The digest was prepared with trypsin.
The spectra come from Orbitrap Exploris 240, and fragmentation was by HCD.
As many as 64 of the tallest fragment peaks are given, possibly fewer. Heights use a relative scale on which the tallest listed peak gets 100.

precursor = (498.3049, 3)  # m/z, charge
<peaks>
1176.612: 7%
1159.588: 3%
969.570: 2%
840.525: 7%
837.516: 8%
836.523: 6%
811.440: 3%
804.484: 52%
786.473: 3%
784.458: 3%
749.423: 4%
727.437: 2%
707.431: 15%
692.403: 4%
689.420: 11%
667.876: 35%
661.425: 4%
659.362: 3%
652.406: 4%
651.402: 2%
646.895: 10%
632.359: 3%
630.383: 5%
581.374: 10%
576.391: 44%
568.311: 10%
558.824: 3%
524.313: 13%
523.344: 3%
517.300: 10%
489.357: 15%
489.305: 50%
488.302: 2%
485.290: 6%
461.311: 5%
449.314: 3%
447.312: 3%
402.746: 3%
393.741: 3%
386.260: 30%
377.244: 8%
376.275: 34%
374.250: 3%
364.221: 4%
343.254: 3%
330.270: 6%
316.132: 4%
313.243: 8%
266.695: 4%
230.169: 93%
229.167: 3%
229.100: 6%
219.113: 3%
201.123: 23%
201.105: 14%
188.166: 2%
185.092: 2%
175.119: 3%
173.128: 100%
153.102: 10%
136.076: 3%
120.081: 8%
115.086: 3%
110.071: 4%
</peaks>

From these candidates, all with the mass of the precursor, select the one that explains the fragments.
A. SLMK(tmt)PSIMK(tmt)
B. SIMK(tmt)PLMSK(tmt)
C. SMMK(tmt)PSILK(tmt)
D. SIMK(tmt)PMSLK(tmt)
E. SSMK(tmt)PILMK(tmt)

It's D: SIMK(tmt)PMSLK(tmt).

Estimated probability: 0.99
Annotation: 173.128 is a2, 201.105 is int(PM-CO), 201.123 is b2, 229.100 is int(PM), 230.169 is intact tag, 316.132 is int(PMS), 376.275 is y1, 393.741 is b5 2+, 402.746 is y5 2+, 461.311 is int(MK(tmt)-CO), 489.305 is int(MK(tmt)), 489.357 is y2, 576.391 is y3, 581.374 is y6 2+, 646.895 is y7 2+, 661.425 is a4, 689.420 is b4, 707.431 is y4, 786.473 is b5, 804.484 is y5